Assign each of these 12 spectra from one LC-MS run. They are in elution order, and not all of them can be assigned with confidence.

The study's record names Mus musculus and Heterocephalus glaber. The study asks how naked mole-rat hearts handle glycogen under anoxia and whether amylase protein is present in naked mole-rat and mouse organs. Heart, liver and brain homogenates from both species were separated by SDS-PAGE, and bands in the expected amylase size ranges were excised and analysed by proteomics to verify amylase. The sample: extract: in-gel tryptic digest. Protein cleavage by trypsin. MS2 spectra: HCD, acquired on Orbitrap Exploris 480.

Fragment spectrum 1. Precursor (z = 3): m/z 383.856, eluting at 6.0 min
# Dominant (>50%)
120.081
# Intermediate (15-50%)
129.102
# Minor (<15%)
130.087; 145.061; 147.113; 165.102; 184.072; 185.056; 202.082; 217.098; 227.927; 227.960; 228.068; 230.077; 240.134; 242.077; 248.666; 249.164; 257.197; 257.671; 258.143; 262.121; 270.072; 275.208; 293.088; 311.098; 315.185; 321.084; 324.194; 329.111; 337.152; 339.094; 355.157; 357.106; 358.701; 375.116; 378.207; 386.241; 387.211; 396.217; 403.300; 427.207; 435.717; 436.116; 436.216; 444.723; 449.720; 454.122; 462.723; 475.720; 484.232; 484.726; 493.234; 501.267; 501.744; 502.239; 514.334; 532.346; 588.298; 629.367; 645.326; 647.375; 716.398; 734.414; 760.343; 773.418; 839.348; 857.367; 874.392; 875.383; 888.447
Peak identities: no ion series assigned
Rank 1: unidentified

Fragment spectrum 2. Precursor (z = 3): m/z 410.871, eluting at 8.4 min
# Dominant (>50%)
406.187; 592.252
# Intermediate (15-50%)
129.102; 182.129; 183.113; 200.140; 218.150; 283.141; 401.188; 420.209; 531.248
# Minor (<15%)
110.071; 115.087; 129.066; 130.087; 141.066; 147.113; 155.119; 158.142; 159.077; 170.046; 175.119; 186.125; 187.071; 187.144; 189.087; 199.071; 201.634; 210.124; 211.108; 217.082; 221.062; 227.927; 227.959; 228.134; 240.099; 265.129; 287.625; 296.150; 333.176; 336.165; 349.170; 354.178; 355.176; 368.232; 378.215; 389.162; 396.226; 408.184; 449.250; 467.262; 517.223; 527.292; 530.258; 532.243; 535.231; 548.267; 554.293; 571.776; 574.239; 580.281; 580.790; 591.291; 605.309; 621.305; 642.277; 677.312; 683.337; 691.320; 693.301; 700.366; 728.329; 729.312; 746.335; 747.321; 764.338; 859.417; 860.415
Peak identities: internal D(-18.01)GK at 283.141 | y_2 at 218.150 | y_1-H2O at 129.102 | y_2-H2O at 200.140 | y_4 at 420.209 | y_7 at 764.338 | y_1 at 147.113 | internal D(-18.01)GKI at 396.226 | b_4 at 354.178 | y_7-NH3 at 747.321 | b_5 at 467.262 | b_6 at 554.293 | y_7-H2O at 746.335 | y_1-NH3 at 130.087 | a_2 at 141.066 | y_3 at 333.176 | b_5-H2O at 449.250 | y_5 at 548.267 | y_11-NH3++ at 571.776 | b_7 at 683.337 | y_11++ at 580.281 | y_6 at 677.312 | b_4-H2O at 336.165 | y_8-H2O at 859.417 | y_5-H2O at 530.258
Rank 1: AD(-18.01)GKISEQSDAK 0.30; else ADGKIS(-18.01)EQSDAK 0.25
The doubt is over which residue is modified.

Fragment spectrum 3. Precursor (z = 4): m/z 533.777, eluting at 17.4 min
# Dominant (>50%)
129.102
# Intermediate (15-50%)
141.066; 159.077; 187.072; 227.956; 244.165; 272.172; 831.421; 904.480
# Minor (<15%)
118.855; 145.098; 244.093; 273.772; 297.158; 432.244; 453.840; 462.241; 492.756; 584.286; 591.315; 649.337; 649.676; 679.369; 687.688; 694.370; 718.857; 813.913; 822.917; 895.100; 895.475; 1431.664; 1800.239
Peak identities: y_1-H2O at 129.102 | y_16++ at 831.421 | y_2 at 244.165 | y_9 at 904.480 | a_2 at 159.077 | b_2 at 187.072 | y_19+++ isotope at 649.676 | y_20+++ at 687.688 | y_16-NH3++ at 822.917 | y_4 at 432.244 | y_19+++ at 649.337 | y_17++ at 895.475 | y_14++ at 718.857 | b_3 at 244.093
Rank 1: ADGVKPQTN(+0.98)STKNSSAITSPK 0.65; else ADGVKPQ(+0.98)TNSTKNSSAITSPK 0.10
The doubt is over which residue is modified.

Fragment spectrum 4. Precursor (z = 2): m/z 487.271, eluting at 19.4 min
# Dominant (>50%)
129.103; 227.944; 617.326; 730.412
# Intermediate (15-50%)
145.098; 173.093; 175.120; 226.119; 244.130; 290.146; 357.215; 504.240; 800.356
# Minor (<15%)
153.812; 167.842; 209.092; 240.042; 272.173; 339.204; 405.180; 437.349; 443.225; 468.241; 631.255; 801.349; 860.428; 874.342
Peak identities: y_5 at 617.326 | y_6 at 730.412 | y_2 at 290.146 | b_2 at 244.130 | y_4 at 504.240 | b_2-H2O at 226.119 | y_1 at 175.120 | b_3 at 357.215 | b_3-H2O at 339.204 | y_3 at 405.180
Rank 1: DKIIVN(+0.98)DR 0.99
Theoretical neutral mass: 972.5240 Da

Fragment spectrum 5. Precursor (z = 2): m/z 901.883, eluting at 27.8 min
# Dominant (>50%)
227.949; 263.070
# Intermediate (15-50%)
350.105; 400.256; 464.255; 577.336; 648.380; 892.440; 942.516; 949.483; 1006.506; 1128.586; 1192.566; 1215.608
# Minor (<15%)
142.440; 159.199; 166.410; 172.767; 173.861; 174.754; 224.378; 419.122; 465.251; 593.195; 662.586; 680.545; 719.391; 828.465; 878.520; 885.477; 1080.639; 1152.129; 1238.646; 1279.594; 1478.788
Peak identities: b_2 at 263.070 | y_10 at 1006.506 | y_12 at 1192.566 | b_3 at 350.105 | y_9 at 949.483 | y_13 at 1279.594 | b_4-H2O at 419.122 | b_6-H2O at 593.195
Rank 1: M(+15.99)DSSSSGEGGPMAIGM(+31.99)IK 0.20; else M(+15.99)DSSSSGEGGPM(+31.99)AIGMIK 0.20
The doubt is over which residue is modified.

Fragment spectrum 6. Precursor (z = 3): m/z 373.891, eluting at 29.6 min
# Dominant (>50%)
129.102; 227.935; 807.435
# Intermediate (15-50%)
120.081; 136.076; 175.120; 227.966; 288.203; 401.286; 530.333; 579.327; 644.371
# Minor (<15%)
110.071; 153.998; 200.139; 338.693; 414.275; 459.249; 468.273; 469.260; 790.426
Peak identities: y_6 at 807.435 | y_5 at 644.371 | y_2 at 288.203 | y_1 at 175.120 | y_3 at 401.286 | Y immonium at 136.076 | y_4 at 530.333 | y_7++ at 468.273 | internal AK at 200.139
Rank 1: LAKYNQ(+0.98)ILR 0.85; else LAKYN(+0.98)QILR 0.10
The doubt is over which residue is modified.
Theoretical neutral mass: 1118.6448 Da

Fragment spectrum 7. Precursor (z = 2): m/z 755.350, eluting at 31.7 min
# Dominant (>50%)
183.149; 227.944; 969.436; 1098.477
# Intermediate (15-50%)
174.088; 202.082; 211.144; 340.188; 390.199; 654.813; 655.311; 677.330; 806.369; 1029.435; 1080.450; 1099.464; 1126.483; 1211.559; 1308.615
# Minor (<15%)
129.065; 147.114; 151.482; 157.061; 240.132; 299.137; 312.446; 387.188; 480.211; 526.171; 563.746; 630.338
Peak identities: y_8 at 1098.477 | internal PI-CO at 183.149 | y_7 at 969.436 | y_6 at 806.369 | y_9 at 1211.559 | internal PI at 211.144 | y_10 at 1308.615 | a_2 at 174.088 | y_5 at 677.330 | y_3 at 390.199 | y_10++ isotope at 655.311 | y_10++ at 654.813 | internal PIE at 340.188 | y_8-H2O at 1080.450 | b_2 at 202.082 | y_1 at 147.114 | b_3 at 299.137
Rank 1: NSPIEYEC(+71.04)INEK 0.75

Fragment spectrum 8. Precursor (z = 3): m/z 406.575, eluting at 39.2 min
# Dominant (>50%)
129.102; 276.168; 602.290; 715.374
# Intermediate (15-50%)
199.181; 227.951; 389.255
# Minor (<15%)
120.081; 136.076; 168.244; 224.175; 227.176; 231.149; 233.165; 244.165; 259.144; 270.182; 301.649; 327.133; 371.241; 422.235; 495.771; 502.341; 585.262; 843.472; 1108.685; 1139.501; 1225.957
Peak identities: y_5 at 602.290 | y_6 at 715.374 | y_2 at 276.168 | a_2 at 199.181 | internal IFK at 389.255 | y_7 at 843.472 | F immonium at 120.081 | y_8++ at 495.771 | y_7++ at 422.235 | b_4 at 502.341 | internal PND at 327.133 | y_5-NH3 at 585.262 | y_5++ at 301.649 | y_2-NH3 at 259.144 | b_2 at 227.176
Rank 1: IIFKLPNDTR as its M+1 isotope 0.99
Theoretical neutral mass: 1215.6976 Da

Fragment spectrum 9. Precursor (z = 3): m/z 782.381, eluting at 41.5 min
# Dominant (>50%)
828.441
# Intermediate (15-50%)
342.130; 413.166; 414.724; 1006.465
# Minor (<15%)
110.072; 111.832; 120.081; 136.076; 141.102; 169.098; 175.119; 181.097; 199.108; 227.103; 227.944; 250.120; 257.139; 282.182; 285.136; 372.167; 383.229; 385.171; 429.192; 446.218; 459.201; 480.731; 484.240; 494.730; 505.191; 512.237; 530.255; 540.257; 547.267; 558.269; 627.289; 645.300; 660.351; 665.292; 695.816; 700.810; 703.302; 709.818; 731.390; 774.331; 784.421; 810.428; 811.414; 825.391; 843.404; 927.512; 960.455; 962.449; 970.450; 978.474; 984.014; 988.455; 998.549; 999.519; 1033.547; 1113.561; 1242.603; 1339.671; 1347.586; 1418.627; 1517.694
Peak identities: y_7 at 828.441 | b_9 at 1006.465 | internal PED at 342.130 | y_7++ at 414.724 | internal PEDA at 413.166 | y_5 at 660.351 | Y immonium at 136.076 | b_6 at 645.300 | b_9-H2O at 988.455 | y_3 at 446.218 | y_4 at 547.267 | b_8-H2O at 825.391 | y_6 at 731.390 | b_8 at 843.404 | b_6-H2O at 627.289 | internal PA at 169.098 | b_13 at 1418.627 | y_12 at 1339.671 | b_5 at 558.269 | y_18-H2O++ at 978.474 | y_3-NH3 at 429.192 | internal PE at 227.103 | b_2 at 285.136 | y_8 at 927.512 | internal PEDAV at 512.237 | internal PA-CO at 141.102 | b_14 at 1517.694 | b_9-H2O++ at 494.730 | b_5-H2O at 540.257 | internal YPED at 505.191 | y_7-NH3 at 811.414 | y_9 at 998.549 | y_7-H2O at 810.428 | H immonium at 110.072 | internal PT at 199.108 | y_1 at 175.119 | internal PALT at 383.229 | b_12 at 1347.586 | internal PT-H2O at 181.097 | internal PAL at 282.182 | a_2 at 257.139 | b_12-H2O++ at 665.292 | F immonium at 120.081 | b_4 at 459.201 | b_13++ at 709.818 | b_13-H2O++ at 700.810 | b_3 at 372.167
Rank 1: HFSSVSPTYPEDAVPALTPC(+71.04)R 0.75

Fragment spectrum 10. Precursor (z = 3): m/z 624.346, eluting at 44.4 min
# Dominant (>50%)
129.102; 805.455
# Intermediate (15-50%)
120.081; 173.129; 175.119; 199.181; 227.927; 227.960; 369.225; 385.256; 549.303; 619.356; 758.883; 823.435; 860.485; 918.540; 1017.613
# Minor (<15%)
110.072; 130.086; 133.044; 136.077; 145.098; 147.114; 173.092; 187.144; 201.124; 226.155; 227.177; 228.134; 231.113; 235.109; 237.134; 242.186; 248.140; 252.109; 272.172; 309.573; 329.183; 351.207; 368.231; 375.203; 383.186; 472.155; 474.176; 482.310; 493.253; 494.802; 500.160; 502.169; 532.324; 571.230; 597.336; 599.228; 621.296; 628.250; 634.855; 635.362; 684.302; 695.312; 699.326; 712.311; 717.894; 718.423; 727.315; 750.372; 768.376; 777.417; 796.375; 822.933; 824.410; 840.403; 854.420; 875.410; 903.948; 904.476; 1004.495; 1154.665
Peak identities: y_7 at 805.455 | y_8 at 918.540 | y_5 at 619.356 | F immonium at 120.081 | a_2 at 199.181 | y_3 at 385.256 | y_13++ at 758.883 | y_1 at 175.119 | y_9 at 1017.613 | y_14++ isotope at 823.435 | y_4 at 532.324 | y_6 at 718.423 | y_14++ at 822.933 | internal PC(+47.98)NHV at 599.228 | H immonium at 110.072 | y_3-NH3 at 368.231 | internal PC(+47.98)NHVL at 712.311 | b_2 at 227.177 | y_10 at 1154.665 | internal C(+47.98)NHV at 502.169 | y_6-NH3++ at 351.207 | y_13-NH3++ at 750.372 | y_11++ at 634.855 | b_7 at 854.420
Rank 1: IIKPC(+47.98)NHVLSVSFPIR 0.85
Theoretical neutral mass: 1870.0135 Da

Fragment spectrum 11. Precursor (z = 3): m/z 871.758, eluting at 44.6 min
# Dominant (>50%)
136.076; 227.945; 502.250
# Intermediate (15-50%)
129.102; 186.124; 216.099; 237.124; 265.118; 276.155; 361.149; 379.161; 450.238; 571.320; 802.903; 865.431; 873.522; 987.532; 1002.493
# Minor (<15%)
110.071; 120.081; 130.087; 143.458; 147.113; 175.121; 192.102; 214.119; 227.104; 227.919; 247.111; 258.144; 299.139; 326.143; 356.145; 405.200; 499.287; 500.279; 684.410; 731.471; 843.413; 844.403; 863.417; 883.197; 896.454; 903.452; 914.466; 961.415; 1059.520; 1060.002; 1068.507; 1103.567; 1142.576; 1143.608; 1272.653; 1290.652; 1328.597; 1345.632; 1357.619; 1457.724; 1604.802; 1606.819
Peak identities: y_4 at 502.250 | Y immonium at 136.076 | b_3 at 379.161 | b_2 at 265.118 | a_2 at 237.124 | y_1-H2O at 129.102 | internal NV-CO at 186.124 | internal TN at 216.099 | y_8 at 1002.493 | b_3-H2O at 361.149 | y_13++ at 802.903 | y_2 at 276.155 | y_7 at 865.431 | y_18-NH3++ at 1059.520 | F immonium at 120.081 | internal NV at 214.119 | y_1-NH3 at 130.087 | H immonium at 110.071 | internal PEE at 356.145 | y_12 at 1457.724 | y_13 at 1604.802 | y_2-H2O at 258.144 | y_1 at 147.113 | internal PE at 227.104 | b_2-H2O at 247.111 | y_3 at 405.200
Rank 1: YTNVENTSVFLENVHYSIPEEK as its M+1 isotope 0.80; else YTNVEN(+0.98)TSVFLENVHYSIPEEK 0.10
A deamidated peptide is hard to tell from a heavier isotope of the unmodified one.

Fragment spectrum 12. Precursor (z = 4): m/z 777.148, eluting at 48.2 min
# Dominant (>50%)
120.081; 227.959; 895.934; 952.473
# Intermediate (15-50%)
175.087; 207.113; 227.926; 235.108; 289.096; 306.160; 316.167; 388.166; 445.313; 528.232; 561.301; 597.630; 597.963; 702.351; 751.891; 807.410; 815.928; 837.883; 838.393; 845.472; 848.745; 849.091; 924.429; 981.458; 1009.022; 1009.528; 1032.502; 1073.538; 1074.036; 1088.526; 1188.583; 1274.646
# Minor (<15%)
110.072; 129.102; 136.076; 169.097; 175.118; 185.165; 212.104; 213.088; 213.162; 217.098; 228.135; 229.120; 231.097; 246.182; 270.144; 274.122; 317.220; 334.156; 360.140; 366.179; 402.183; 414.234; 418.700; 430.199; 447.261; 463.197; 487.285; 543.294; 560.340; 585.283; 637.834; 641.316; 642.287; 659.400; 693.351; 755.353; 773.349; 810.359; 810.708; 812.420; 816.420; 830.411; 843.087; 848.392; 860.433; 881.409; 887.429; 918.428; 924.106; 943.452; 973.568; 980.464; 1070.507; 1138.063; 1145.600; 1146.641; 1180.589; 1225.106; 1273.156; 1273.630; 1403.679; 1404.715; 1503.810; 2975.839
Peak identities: y_16++ at 895.934 | y_17++ at 952.473 | F immonium at 120.081 | b_5 at 561.301 | b_3-H2O at 316.167 | b_10 at 1088.526 | y_18++ isotope at 1009.528 | internal PATEE at 528.232 | y_15-NH3++ at 807.410 | a_2 at 207.113 | y_19++ isotope at 1074.036 | y_18++ at 1009.022 | y_14++ at 751.891 | y_4 at 445.313 | internal C(+57.02)Q at 289.096 | b_2 at 235.108 | y_13++ at 702.351 | y_21++ at 1188.583 | y_23+++ at 848.745 | y_15++ at 815.928 | y_16+++ isotope at 597.963 | internal C(+57.02)QV at 388.166 | y_12 at 1274.646 | y_19++ at 1073.538 | y_8 at 845.472 | y_16+++ at 597.630 | y_20++ at 1138.063 | y_3 at 317.220 | y_13 at 1403.679 | internal TEE at 360.140 | y_16-NH3++ at 887.429 | b_5-H2O at 543.294 | internal NP at 212.104 | internal IN at 228.135 | y_17-H2O++ at 943.452 | y_13-H2O++ at 693.351 | b_2-H2O at 217.098 | y_5 at 560.340 | internal IC(+57.02)Q at 402.183 | y_9 at 973.568 | y_11 at 1145.600 | y_22+++ at 816.420 | b_4 at 447.261 | b_10-H2O at 1070.507 | internal PATEEI at 641.316 | y_6 at 659.400 | y_12++ at 637.834 | internal TE at 231.097 | internal IC(+57.02) at 274.122 | y_9++ at 487.285 | y_2 at 246.182 | internal PA at 169.097 | y_8-H2O++ at 414.234 | y_1-H2O at 129.102 | internal PAT at 270.144 | internal VE at 229.120 | b_8-H2O at 812.420 | internal TE-H2O at 213.088
Rank 1: FSVINPATEEIIC(+57.02)QVEEGDKADVDKAVK as its M+1 isotope 0.90
Theoretical neutral mass: 3103.5383 Da